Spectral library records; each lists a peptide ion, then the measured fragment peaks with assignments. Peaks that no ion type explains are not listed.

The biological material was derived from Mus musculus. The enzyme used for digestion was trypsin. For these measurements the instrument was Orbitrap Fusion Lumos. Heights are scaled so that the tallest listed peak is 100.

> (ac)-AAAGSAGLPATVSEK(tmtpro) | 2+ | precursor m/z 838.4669
1205.711; 5 "y(9)"
1148.690; 3 "y(8)"
1035.605; 100 "y(7)"
1017.597; 10 "y(7)-H2O"
938.556; 10 "y(6)"
867.513; 23 "y(5)"
849.498; 3 "y(5)-H2O"
766.465; 25 "y(4)"
667.397; 84 "y(3)"
649.384; 5 "y(3)-H2O"
580.365; 23 "y(2)"
562.354; 3 "y(2)-H2O"
528.243; 45 "b(7)"
518.307; 5 "y(7)(2+)"
510.233; 22 "b(7)-H2O"
509.299; 4 "y(7)-H2O(2+)"
471.223; 21 "b(6)"
453.211; 80 "b(6)-H2O"
451.322; 46 "y(1)"
400.185; 35 "b(5)"
382.174; 54 "b(5)-H2O"
372.188; 8 "a(5)"
313.152; 74 "b(4)"
305.215; 13 "intact tag"
273.122; 15 "internal GSAG"
270.146; 15 "internal PAT"
256.130; 76 "b(3)"
252.136; 13 "internal PAT-H2O"
228.135; 7 "a(3)"
216.099; 7 "internal AGS"
200.104; 6 "internal AAG"
198.088; 8 "internal AGS-H2O"
185.093; 52 "b(2)"
169.097; 10 "internal PA"
157.098; 5 "a(2)"
143.083; 3 "internal AA"
141.103; 7 "internal PA-CO"
Est. probability: 0.99

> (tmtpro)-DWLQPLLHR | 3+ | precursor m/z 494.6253
746.436; 13 "y(6)-NH3"
719.407; 22 "b(3)"
691.415; 8 "a(3)"
635.401; 84 "y(5)"
618.376; 10 "y(5)-NH3"
606.324; 81 "b(2)"
578.328; 30 "a(2)"
538.347; 20 "y(4)"
425.265; 17 "y(3)"
420.242; 100 "b(1)"
312.180; 9 "y(2)"
305.216; 7 "intact tag"
295.152; 15 "y(2)-NH3"
211.146; 7 "internal PL"
183.151; 9 "internal PL-CO"
175.120; 41 "y(1)"
159.093; 18 "imm W"
110.072; 42 "imm H"
101.071; 41 "imm Q"
Est. probability: 0.99

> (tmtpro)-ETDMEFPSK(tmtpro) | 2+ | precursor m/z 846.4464
910.423; 72 "b(5)"
782.479; 40 "y(4)"
650.331; 45 "b(3)"
635.411; 100 "y(3)"
451.322; 65 "y(1)"
305.218; 40 "intact tag"
Est. probability: 0.99

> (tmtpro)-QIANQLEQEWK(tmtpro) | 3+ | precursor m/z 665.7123
877.478; 17 "y(4)-NH3"
859.502; 59 "b(5)"
842.467; 10 "b(5)-NH3"
831.506; 11 "a(5)"
766.440; 16 "y(3)"
731.443; 47 "b(4)"
637.402; 59 "y(2)"
617.396; 75 "b(3)"
546.359; 97 "b(2)"
451.322; 100 "y(1)"
433.275; 99 "b(1)"
405.280; 10 "a(1)"
258.109; 9 "internal EQ"
243.109; 12 "internal NQ"
240.100; 21 "internal EQ-H2O"
186.089; 9 "internal AN"
159.093; 27 "imm W"
102.056; 14 "imm E"
101.072; 23 "imm Q"
Est. probability: 0.99

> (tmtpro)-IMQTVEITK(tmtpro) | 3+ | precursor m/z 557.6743
1006.564; 14 "b(6)"
877.530; 11 "b(5)"
794.503; 24 "y(4)"
778.447; 56 "b(4)"
760.439; 76 "b(4)-H2O"
677.398; 65 "b(3)"
665.452; 34 "y(3)"
649.398; 10 "a(3)"
552.371; 90 "y(2)"
549.339; 96 "b(2)"
451.322; 92 "y(1)"
418.300; 100 "b(1)"
390.306; 27 "a(1)"
305.216; 31 "intact tag"
276.689; 9 "y(2)(2+)"
215.141; 21 "internal IT"
201.123; 13 "internal TV"
173.130; 8 "internal TV-CO"
104.054; 21 "imm M"
102.055; 17 "imm E"
101.071; 35 "imm Q"
Est. probability: 0.99